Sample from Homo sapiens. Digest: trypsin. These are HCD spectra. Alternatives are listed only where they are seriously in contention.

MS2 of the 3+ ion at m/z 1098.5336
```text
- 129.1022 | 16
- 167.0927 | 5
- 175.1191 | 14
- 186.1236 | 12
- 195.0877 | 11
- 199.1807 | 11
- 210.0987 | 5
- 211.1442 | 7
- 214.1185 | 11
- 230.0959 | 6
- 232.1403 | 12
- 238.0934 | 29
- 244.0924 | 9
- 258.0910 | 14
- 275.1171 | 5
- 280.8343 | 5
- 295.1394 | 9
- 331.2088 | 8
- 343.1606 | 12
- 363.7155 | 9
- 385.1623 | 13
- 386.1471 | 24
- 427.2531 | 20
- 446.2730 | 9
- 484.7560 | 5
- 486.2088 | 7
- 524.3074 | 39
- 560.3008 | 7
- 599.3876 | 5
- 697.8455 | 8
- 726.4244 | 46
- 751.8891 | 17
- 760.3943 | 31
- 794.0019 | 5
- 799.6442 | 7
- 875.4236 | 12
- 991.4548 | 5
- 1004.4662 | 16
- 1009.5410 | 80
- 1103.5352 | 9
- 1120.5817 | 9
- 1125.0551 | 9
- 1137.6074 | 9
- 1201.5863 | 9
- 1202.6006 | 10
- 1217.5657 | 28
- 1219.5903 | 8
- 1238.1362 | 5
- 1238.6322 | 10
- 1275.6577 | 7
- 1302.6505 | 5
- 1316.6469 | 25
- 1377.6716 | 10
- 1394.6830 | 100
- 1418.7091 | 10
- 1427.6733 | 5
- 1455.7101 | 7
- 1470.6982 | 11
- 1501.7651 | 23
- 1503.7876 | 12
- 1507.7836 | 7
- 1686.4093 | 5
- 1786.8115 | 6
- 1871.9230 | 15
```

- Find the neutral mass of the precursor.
  M = (m/z − 1.00728) × 3 = 3292.579 Da.

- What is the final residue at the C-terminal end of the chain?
  Arginine, written R.

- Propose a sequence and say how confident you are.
  * VNEDTMELIRGPDGVC(+57.02)IPC(+57.02)QPGEPGQLVGR - confident

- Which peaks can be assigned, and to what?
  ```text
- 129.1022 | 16 none
- 167.0927 | 5 none
- 175.1191 | 14 y_1
- 186.1236 | 12 a_2
- 195.0877 | 11 none
- 199.1807 | 11 none
- 210.0987 | 5 none
- 211.1442 | 7 internal IP
- 214.1185 | 11 b_2
- 230.0959 | 6 internal PC(+57.02)-CO
- 232.1403 | 12 y_2
- 238.0934 | 29 none
- 244.0924 | 9 internal NE
- 258.0910 | 14 internal PC(+57.02)
- 275.1171 | 5 none
- 280.8343 | 5 none
- 295.1394 | 9 none
- 331.2088 | 8 y_3
- 343.1606 | 12 b_3
- 363.7155 | 9 y_7++
- 385.1623 | 13 none
- 386.1471 | 24 internal PC(+57.02)Q
- 427.2531 | 20 none
- 446.2730 | 9 none
- 484.7560 | 5 none
- 486.2088 | 7 none
- 524.3074 | 39 none
- 560.3008 | 7 y_11-H2O++
- 599.3876 | 5 none
- 697.8455 | 8 y_13++
- 726.4244 | 46 y_7
- 751.8891 | 17 none
- 760.3943 | 31 none
- 794.0019 | 5 none
- 799.6442 | 7 none
- 875.4236 | 12 y_16-NH3++
- 991.4548 | 5 none
- 1004.4662 | 16 none
- 1009.5410 | 80 y_10
- 1103.5352 | 9 none
- 1120.5817 | 9 y_11-NH3
- 1125.0551 | 9 y_21++
- 1137.6074 | 9 y_11
- 1201.5863 | 9 b_10
- 1202.6006 | 10 none
- 1217.5657 | 28 none
- 1219.5903 | 8 none
- 1238.1362 | 5 y_23++
- 1238.6322 | 10 y_23++ M+1
- 1275.6577 | 7 none
- 1302.6505 | 5 y_24++
- 1316.6469 | 25 none
- 1377.6716 | 10 none
- 1394.6830 | 100 y_13
- 1418.7091 | 10 y_26++
- 1427.6733 | 5 none
- 1455.7101 | 7 none
- 1470.6982 | 11 b_13
- 1501.7651 | 23 none
- 1503.7876 | 12 none
- 1507.7836 | 7 none
- 1686.4093 | 5 none
- 1786.8115 | 6 b_16
- 1871.9230 | 15 none
```

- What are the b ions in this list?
  b2, b3, b10, b13 and b16.